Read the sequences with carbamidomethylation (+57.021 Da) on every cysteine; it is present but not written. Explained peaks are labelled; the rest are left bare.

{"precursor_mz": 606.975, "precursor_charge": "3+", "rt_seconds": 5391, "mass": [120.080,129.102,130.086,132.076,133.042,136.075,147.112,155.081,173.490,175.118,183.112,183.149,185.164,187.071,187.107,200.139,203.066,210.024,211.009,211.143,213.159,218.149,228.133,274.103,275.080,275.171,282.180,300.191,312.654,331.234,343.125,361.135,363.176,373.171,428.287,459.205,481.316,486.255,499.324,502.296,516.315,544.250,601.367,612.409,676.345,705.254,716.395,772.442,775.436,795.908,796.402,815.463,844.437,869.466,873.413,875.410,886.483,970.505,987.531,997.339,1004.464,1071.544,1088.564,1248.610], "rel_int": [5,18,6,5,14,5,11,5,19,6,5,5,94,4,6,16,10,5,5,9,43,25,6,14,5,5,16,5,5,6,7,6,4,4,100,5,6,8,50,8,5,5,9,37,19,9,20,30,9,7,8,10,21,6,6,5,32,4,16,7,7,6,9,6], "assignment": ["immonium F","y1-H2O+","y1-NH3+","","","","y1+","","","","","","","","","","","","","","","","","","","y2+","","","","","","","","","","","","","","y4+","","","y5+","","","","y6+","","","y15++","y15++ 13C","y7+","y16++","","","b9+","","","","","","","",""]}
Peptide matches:
1. MPGFKGEGAEVDVNLQK, 90%
Modified residues: none; Elemental formula: C79H127N21O26S; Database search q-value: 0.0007; Protein match: AHNAK nucleoprotein (Ahnak, E9Q616); Neutral mass: 1817.903 Da; Order taken from the database: G3-A9, N14-L15

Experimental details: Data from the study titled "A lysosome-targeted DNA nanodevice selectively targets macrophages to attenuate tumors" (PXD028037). Species: Mus musculus. The proteins were cleaved with trypsin. Instrument and fragmentation method: Orbitrap Fusion Lumos, HCD.